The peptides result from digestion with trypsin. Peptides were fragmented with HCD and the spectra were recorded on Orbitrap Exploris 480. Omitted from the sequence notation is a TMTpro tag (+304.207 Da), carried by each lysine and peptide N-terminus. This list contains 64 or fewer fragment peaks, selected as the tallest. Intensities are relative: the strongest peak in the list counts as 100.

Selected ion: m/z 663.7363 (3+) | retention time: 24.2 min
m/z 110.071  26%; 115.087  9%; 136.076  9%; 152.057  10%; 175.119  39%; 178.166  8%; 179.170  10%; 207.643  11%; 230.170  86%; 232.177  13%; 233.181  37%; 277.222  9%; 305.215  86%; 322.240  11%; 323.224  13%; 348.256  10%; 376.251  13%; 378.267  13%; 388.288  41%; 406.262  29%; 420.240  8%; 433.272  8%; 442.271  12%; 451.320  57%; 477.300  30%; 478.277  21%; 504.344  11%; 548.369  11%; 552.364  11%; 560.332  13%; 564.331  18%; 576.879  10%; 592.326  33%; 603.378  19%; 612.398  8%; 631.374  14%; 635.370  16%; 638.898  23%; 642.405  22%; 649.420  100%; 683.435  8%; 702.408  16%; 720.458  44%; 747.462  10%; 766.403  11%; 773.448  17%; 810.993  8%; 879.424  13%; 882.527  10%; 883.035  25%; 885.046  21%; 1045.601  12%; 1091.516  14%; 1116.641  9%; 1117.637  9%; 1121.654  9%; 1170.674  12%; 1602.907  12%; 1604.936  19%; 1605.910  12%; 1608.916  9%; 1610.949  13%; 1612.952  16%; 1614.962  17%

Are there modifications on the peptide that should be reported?
Yes; oxidation on M3.

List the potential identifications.
TAM[+15.9949]AAAKAPTK
Estimated confidence: 0.99

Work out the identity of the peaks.
649.42 is y3, 305.22 is tag ion, 451.32 is y1, 720.46 is y4, 477.30 is b2, 406.26 is b1, 642.41 is precursor-CH4SO+++, 773.45 is b6-CH4SO, 635.37 is b7++, 702.41 is b5-CH4SO, 378.27 is a1, 560.33 is b3-CH4SO, 766.40 is b5, 552.36 is y2, 576.88 is y5++, 612.40 is y6++, 683.44 is y8++

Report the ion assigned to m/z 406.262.
You are looking at b1 at m/z 406.262, which corresponds to the first residue (T), charge 1+.

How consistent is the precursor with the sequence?
Theoretical m/z = 663.7376, thus error = -2.0 ppm.

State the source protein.
Large ribosomal subunit protein eL24 (RPL24, P83731), residues 125 to 135.